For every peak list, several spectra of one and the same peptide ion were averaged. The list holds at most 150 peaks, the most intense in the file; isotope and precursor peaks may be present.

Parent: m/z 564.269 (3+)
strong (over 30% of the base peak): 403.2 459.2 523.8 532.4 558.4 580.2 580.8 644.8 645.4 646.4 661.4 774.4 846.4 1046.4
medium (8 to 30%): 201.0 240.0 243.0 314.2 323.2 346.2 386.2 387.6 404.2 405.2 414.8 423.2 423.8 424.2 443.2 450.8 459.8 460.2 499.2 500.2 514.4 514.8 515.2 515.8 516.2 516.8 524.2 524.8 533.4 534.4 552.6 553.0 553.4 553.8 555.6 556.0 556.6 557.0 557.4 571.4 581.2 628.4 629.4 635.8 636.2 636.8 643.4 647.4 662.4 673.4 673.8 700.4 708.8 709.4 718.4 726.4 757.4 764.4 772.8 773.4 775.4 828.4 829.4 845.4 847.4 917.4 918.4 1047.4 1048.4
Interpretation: Q(pyro)KYEEGQAELEGAQK (0.99)
Calculated mass: 1689.7846 Da | Matched intensity: 55% | Bonds covered: 9 of 14
Interpreted peaks:
| m/z | ion |
|---|---|
| 532.4 | y5 or b4 |
| 645.4 | y6 |
| 403.2 | y4 or b3 |
| 846.4 | b7 |
| 558.4 | parent-H2O+++ |
| 644.8 | y12++ or b11++ |
| 459.2 | b8++ |
| 523.8 | b9++ |
| 580.2 | b10++ or y11++ |
| 1046.4 | b9 |
| 661.4 | b5 |
| 774.4 | y7 |
| 646.4 | y6 M+1 |
| 847.4 | b7 M+1 |
| 423.2 | y8++ |
| 515.8 | y10++ |
| 708.8 | b13++ |
| 917.4 | b8 |
| 1047.4 | b9 M+1 |
| 673.4 | b12++ |
| 845.4 | y8 |
| 772.8 | b14++ |
| 662.4 | b5 M+1 |
| 386.2 | b3-NH3 or y4-NH3 |
| 775.4 | y7 M+1 |
| 918.4 | b8 M+1 |
| 828.4 | b7-H2O or y8-NH3 |
| 571.4 | b10-H2O++ or y11-H2O++ |
| 726.4 | y13++ |
| 718.4 | b6 |
| 346.2 | y3 |

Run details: The sample comes from Danio rerio. Peptides were fragmented with CID. Fragment tolerance: 0.5 m/z.